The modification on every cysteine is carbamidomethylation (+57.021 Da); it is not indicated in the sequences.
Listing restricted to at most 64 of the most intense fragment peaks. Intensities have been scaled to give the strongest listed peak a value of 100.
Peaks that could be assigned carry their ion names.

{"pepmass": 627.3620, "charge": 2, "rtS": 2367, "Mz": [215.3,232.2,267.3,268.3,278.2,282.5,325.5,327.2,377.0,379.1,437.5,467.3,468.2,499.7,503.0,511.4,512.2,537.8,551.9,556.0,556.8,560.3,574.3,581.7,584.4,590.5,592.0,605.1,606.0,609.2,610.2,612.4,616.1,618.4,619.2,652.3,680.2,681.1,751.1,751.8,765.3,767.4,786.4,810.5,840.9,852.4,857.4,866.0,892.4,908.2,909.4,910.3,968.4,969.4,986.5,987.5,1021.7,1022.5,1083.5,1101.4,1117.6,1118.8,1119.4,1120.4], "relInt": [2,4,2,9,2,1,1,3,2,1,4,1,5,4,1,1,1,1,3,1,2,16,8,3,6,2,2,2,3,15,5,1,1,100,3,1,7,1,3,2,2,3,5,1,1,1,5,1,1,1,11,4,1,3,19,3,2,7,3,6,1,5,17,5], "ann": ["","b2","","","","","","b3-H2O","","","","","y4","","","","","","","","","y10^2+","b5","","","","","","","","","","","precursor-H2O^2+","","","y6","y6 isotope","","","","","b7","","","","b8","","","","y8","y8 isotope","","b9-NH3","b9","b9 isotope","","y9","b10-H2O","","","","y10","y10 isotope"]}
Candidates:
1. K[+6.0201]PINDVLAEDK[+6.0201]	0.99
Modified residues: a heavy SILAC label on K1 and a heavy SILAC label on K11
Theoretical neutral mass: 1252.7066 Da
Backbone bonds with an ion: 7 of 10
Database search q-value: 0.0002
Source protein: Small ribosomal subunit protein mS22 (Mrps22, Q9CXW2)
Organism: Mus musculus

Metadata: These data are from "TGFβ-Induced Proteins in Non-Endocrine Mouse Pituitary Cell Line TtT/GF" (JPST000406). Sample source (organism): Mus musculus. The sample: strain: TtT/GF; material: cultured cells; silac mix: vehicle (light) and TGFβ (heavy); fraction: fraction 5. Protease: trypsin. What were the spectra measured on? LTQ Orbitrap. Low-resolution MS/MS; allow 0.5 m/z on fragment masses.